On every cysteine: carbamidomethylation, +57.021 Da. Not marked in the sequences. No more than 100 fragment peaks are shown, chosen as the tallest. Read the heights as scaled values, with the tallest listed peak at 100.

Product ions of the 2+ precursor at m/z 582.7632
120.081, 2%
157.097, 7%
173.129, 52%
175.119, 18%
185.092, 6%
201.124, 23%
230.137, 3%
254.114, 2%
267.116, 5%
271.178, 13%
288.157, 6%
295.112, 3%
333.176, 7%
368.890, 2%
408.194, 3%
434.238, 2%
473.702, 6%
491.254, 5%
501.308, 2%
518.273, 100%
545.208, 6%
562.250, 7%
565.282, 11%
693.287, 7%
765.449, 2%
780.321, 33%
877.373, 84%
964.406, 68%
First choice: SISPSMNDGEK (99%)
PTMs: none
Calculated monoisotopic mass: 1163.5129 Da
Precursor error: -0.9 ppm
Share of listed intensity explained: 63%
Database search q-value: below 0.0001
Precursor neutral mass: 1163.512 Da
Residues the ladder does not order: S1-I2, N7-D8, G9-K11
Fragment matches: [(157.097, "internal SP-CO"), (173.129, "a(2)"), (185.092, "internal SP"), (201.124, "b(2)"), (288.157, "b(3)"), (333.176, "y(3)"), (473.702, "y(9)-H2O++"), (562.250, "y(5)"), (693.287, "y(6)"), (780.321, "y(7)"), (877.373, "y(8)"), (964.406, "y(9)")]

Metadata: Organisms in this study: Spodoptera frugiperda and Trichoplusia ni. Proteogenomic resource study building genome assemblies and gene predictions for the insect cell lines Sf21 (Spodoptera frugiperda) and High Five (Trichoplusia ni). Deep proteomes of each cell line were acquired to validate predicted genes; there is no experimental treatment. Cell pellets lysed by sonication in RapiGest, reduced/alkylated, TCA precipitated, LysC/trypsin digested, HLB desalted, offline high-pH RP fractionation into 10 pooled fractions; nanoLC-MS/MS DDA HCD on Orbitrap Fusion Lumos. Sample conditions: strain: High Five; material: cells; extract: tryptic peptides, high pH reversed-phase prefractionated; method: MaxQuant Andromeda peak list, HCD FTMS. Protein cleavage by trypsin. Note that fragments of known charge are reported as if singly charged.